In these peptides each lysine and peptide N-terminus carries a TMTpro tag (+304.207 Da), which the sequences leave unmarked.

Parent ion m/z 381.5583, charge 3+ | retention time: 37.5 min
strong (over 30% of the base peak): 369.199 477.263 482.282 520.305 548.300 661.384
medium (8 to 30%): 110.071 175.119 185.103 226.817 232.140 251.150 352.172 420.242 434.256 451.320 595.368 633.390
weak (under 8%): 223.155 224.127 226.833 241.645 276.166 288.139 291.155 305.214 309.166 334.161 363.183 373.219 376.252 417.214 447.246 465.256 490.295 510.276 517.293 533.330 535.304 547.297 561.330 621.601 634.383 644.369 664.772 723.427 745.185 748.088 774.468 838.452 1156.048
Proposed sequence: DGALLHGR (secure, 99%)
Elemental formula: C43[13C]7H84N14[15N]2O14
Error: +0.2 ppm
Matched intensity: 77%
Bond coverage: 7 of 7
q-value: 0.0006
Source protein: Peptidase C45 hydrolase domain-containing protein (Bd1988, Q6MLL9)
Observed mass: 1141.653 Da
Ion assignments:
m/z 175.119: y1
m/z 232.140: y2
m/z 369.199: y3
m/z 185.103: y3(2+)
m/z 482.282: y4
m/z 241.645: y4(2+)
m/z 595.368: y5
m/z 723.427: y7
m/z 420.242: b1
m/z 477.263: b2
m/z 548.300: b3
m/z 661.384: b4
m/z 774.468: b5
m/z 352.172: y3-NH3
m/z 465.256: y4-NH3
m/z 520.305: a3
m/z 633.390: a4
m/z 223.155: internal LH-CO
m/z 251.150: internal LH
m/z 110.071: imm(H)
m/z 305.214: intact tag

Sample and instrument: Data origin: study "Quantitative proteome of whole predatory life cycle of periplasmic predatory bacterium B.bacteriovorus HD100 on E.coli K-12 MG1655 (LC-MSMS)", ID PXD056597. The sample analysed here came from Bdellovibrio bacteriovorus HD100. Conditions of this sample: strain: HD100 and K-12 MG1655; material: cell pellet; genotype: wild type; medium: Ca/HEPES buffer. Cleavage enzyme: trypsin. The instrument was Orbitrap Fusion Lumos.